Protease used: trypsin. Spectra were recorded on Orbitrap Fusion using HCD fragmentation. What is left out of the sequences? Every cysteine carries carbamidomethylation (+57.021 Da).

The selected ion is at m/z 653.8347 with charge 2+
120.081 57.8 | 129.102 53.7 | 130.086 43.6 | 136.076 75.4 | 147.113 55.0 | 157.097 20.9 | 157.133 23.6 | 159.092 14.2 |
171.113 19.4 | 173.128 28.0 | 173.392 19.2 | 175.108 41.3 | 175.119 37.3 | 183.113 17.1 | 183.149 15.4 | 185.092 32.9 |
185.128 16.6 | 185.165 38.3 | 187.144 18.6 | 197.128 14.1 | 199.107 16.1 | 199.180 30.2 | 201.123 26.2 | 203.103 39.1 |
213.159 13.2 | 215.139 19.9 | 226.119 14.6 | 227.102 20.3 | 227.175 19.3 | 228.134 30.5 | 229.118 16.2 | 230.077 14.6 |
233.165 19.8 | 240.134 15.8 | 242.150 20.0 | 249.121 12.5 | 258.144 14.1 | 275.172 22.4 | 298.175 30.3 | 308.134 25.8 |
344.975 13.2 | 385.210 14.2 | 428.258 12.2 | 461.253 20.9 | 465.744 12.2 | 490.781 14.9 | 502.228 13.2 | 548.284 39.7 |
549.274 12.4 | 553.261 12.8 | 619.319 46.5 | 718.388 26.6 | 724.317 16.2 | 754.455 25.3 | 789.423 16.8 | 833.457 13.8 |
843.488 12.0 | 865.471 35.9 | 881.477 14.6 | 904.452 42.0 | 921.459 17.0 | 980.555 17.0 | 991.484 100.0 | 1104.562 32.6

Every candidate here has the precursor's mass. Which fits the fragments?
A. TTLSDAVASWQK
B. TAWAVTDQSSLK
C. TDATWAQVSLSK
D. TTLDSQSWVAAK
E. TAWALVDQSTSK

Answer: A
Compare the matched b and y ions: 11 for A, 1 for B, 1 for C, 5 for D and 1 for E.

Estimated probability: 0.99
Explained peaks: 147.11 -> y1 +K, 275.17 -> y2 +Q, 461.25 -> y3 +W, 548.28 -> y4 +S, 619.32 -> y5 +A, 718.39 -> y6 +V, 789.42 -> y7 +A, 904.45 -> y8 +D, 991.48 -> y9 +S, 1104.56 -> y10 +L, 203.10 -> b2 +TT, 129.10 -> y1-H2O, 130.09 -> y1-NH3, 258.14 -> y2-NH3, 185.09 -> b2-H2O, 298.18 -> b3-H2O, 385.21 -> b4-H2O, 175.11 -> a2, 242.15 -> int AVA, 159.09 -> immonium W